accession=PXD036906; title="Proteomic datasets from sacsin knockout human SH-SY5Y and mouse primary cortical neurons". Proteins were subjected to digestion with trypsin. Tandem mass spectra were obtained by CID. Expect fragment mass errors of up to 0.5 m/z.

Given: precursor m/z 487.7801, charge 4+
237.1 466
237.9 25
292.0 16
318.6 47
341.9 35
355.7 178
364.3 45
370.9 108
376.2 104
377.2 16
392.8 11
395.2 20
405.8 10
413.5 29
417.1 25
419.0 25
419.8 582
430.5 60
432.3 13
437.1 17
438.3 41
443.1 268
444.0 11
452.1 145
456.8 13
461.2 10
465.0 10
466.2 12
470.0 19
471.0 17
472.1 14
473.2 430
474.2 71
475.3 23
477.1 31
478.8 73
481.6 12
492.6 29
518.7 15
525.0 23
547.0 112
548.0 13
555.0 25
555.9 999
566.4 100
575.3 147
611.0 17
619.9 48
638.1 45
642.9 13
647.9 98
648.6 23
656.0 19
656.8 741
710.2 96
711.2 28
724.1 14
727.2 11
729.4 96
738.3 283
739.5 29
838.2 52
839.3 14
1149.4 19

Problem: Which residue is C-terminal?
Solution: K, lysine.

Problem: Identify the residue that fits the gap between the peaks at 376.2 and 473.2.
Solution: A residue mass of 97.1, that of proline (P), matches the observed gap of 97.0.

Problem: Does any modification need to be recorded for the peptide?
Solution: Yes, list a TMT 6/10/11-plex tag on the N-terminus and a TMT 6/10/11-plex tag on K12.

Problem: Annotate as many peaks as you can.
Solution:
y7²⁺: 555.9
b9²⁺: 656.8
b5²⁺: 419.8
y2²⁺: 237.1
y2: 473.2
b10²⁺: 738.3
b4²⁺: 355.7
b8²⁺: 575.3
b3: 547.0
y1: 376.2
b8-H2O²⁺: 566.4
b9-H2O²⁺: 647.9
b10-H2O²⁺: 729.4
b4: 710.2
y2 isotope: 474.2
b5: 838.2
y8²⁺: 619.9
y3²⁺: 318.6
b4 isotope: 711.2
y1 isotope: 377.2
b5 isotope: 839.3
b3 isotope: 548.0

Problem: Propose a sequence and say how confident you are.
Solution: [TMT6plex]-LFGYQPTIYYPK[TMT6plex] 99%

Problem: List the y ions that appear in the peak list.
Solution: y1, y2, y3, y7 and y8.

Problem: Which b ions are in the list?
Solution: b3, b4, b5, b8, b9 and b10.

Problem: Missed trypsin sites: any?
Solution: No site was missed.

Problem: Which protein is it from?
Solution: NAD(P)H-hydrate epimerase (Naxe, Q8K4Z3), residues 127 to 138.